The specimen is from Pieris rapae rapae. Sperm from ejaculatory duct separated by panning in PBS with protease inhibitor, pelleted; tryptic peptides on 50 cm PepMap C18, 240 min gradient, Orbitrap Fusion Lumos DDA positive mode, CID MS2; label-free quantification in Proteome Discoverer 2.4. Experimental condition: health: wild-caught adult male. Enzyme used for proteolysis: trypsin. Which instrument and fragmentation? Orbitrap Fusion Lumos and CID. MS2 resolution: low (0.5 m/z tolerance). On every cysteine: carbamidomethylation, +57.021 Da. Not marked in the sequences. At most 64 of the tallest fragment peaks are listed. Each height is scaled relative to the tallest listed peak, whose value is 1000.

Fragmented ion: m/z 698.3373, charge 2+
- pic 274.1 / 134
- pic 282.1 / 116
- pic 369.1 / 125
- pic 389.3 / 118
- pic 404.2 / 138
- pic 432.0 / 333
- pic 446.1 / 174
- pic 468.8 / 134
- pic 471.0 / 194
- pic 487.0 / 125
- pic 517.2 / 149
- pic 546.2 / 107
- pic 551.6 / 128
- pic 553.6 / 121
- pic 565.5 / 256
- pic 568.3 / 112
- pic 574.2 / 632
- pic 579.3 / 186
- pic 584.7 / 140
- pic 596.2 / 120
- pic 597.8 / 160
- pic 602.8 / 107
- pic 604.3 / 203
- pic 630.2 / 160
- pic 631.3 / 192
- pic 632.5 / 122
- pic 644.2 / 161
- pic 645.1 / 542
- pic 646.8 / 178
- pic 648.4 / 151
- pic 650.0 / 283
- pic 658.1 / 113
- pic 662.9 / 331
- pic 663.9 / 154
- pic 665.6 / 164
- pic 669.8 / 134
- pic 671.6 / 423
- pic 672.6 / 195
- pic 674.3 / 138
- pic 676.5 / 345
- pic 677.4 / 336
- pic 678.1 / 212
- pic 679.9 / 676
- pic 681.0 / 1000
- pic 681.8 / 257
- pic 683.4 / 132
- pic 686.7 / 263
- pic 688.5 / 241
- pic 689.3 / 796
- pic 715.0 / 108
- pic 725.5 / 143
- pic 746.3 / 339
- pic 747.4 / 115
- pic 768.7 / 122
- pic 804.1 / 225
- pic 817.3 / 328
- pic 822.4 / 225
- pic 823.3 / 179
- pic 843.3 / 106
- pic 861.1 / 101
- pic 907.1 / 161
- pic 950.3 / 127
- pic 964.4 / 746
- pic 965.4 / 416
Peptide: GMSGVFATAGAGDVR
Posterior probability: 99%
Mods: none
Cleavages seen: 11 of 14
Annotated peaks: 274.1 -> y2 +VR; 389.3 -> y3 +D; 446.1 -> y4 +G; 517.2 -> y5 +A; 574.2 -> y6 +G; 645.1 -> y7 +A; 746.3 -> y8 +T; 817.3 -> y9 +A; 964.4 -> y10 +F; 604.3 -> y13(2+) +SGV; 669.8 -> y14(2+) +M; 432.0 -> b5; 579.3 -> b6 +F; 822.4 -> b9 +ATA; 950.3 -> b11 +GA; 404.2 -> a5; 689.3 -> parent-H2O(2+); 747.4 -> y8 M+1; 965.4 -> y10 M+1